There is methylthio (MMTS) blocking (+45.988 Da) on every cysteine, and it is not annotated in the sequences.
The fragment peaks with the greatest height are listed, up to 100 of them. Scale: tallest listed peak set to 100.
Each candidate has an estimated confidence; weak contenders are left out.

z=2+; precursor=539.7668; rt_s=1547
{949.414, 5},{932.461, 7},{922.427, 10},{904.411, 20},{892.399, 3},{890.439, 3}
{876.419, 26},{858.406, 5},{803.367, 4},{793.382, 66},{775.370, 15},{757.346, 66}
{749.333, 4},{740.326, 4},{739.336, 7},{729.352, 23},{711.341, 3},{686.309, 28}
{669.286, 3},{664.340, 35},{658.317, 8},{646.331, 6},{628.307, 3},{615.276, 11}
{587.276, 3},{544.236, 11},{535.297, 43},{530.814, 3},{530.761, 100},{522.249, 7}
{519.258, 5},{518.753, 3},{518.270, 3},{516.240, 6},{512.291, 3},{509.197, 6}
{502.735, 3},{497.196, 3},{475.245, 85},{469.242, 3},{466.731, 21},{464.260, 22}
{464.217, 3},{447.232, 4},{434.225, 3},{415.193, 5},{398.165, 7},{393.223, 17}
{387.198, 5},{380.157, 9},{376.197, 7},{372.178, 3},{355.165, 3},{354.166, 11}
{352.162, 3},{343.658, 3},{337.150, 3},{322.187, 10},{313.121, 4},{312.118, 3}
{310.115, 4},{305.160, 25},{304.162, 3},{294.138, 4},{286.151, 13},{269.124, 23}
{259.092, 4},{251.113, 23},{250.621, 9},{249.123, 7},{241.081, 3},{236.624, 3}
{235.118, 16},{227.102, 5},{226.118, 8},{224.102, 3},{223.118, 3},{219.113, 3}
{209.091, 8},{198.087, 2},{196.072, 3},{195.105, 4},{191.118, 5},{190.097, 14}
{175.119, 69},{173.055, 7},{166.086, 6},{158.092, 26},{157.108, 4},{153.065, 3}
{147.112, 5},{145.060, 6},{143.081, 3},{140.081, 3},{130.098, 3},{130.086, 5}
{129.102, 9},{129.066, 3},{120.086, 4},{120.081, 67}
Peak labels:
  175.119 y1 +R
  322.187 y2 +F
  393.223 y3 +A
  464.260 y4 +A
  535.297 y5 +A
  664.340 y6 +E
  793.382 y7 +E
  475.245 y8(2+) +R
  286.151 b2 +ER
  415.193 b3 +E
  544.236 b4 +E
  615.276 b5 +A
  686.309 b6 +A
  343.658 b6(2+)
  757.346 b7 +A
  904.411 b8 +F
  157.108 y1-H2O
  158.092 y1-NH3
  305.160 y2-NH3
  376.197 y3-NH3
  447.232 y4-NH3
  518.270 y5-NH3
  646.331 y6-H2O
  775.370 y7-H2O
  932.461 y8-NH3
  466.731 y8-NH3(2+)
  269.124 b2-NH3
  398.165 b3-NH3
  669.286 b6-NH3
  739.336 b7-H2O
  740.326 b7-NH3
  387.198 a3
  516.240 a4
  587.276 a5
  658.317 a6
  729.352 a7
  876.419 a8
  530.761 precursor-H2O(2+)
  143.081 AA internal
  191.118 AF-CO internal
  219.113 AF internal
  241.081 EE-H2O internal
  259.092 EE internal
  120.081 immonium F
Interpretation: EREEAAAFR (99%)
Mods: none; Elemental formula: C45H71N15O16; Theoretical neutral mass: 1077.5203 Da; Precursor error: -1.2 ppm; Explained intensity: 76%; Bonds covered: 8 of 8; Observed mass: 1077.519 Da; Stretches of unproven order: none

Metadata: organism=Marchantia polymorpha. Protease used: trypsin. Data were collected with HCD fragmentation on Orbitrap Exploris 480.